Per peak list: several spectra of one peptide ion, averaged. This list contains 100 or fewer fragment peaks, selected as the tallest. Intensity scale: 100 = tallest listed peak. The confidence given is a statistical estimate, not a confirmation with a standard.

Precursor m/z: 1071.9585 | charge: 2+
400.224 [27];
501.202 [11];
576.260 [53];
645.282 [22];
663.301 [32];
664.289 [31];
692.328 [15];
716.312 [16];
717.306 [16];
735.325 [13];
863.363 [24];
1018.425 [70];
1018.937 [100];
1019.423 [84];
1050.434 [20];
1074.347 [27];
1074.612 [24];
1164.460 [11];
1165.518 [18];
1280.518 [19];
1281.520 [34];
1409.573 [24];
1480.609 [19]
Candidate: EGEIFSAEDADSAEYEGAPR (confidence 90%)
Modifications: none | Formula: C90H131N23O38 | Cleavages seen: 8 of 19 | Order taken from the database: E1-F5, A10-D11, S12-E14, Y15-E16, G17-R20
Marked peaks:
- b5, 576.260
- b6, 663.301
- y4, 400.224
- y13, 1409.573
- b8, 863.363
- b6-H2O, 645.282
- y14, 1480.609
- y12, 1280.518
- y11, 1165.518
- b7-H2O, 716.312
- y6, 692.328
- b11, 1164.460

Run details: Biological source: Zea mays. Acquired with CID fragmentation.